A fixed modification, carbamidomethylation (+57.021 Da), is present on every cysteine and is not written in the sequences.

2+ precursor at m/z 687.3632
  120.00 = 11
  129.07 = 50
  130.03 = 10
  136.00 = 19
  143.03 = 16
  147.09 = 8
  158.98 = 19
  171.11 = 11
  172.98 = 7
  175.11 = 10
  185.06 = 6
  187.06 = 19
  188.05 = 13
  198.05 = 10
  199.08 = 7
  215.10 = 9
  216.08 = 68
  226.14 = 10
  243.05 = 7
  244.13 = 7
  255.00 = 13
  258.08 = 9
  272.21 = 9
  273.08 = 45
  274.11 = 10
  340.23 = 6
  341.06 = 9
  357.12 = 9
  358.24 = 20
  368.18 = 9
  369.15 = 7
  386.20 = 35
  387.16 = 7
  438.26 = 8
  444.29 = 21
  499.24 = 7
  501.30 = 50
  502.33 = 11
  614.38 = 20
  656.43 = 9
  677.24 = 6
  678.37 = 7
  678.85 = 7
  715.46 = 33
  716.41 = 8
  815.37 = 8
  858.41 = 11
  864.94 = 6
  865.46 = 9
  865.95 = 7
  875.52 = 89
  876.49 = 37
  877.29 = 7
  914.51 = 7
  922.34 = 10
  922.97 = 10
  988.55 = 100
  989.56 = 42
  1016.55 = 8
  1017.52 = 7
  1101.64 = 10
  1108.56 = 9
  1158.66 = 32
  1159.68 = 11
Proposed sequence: NTGIICTIGPASR(+14.02) - 65%; or something else - 35%
Fragment matches: 171.11: y1-H2O, 198.05: b2-H2O, 216.08: b2, 258.08: y2-H2O, 273.08: b3, 358.24: a4 or y7²⁺, 368.18: b4-H2O, 386.20: b4, 387.16: b4 13C, 438.26: y8²⁺, 444.29: y4, 499.24: b5, 501.30: y5, 502.33: y5 13C, 614.38: y6, 678.37: precursor-H2O²⁺, 715.46: y7, 716.41: y7 13C, 858.41: y8-NH3, 875.52: y8, 876.49: y8 13C, 988.55: y9, 989.56: y9 13C, 1101.64: y10, 1158.66: y11, 1159.68: y11 13C

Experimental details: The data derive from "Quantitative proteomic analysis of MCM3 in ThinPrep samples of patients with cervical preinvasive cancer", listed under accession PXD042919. The sample under study is from Homo sapiens. Conditions of this sample: material: cervical cytology cells (ThinPrep liquid-based sample); method: Orbitrap Fusion, DDA. Digestion of the proteins employed trypsin. Expect fragment mass errors of up to 0.5 m/z.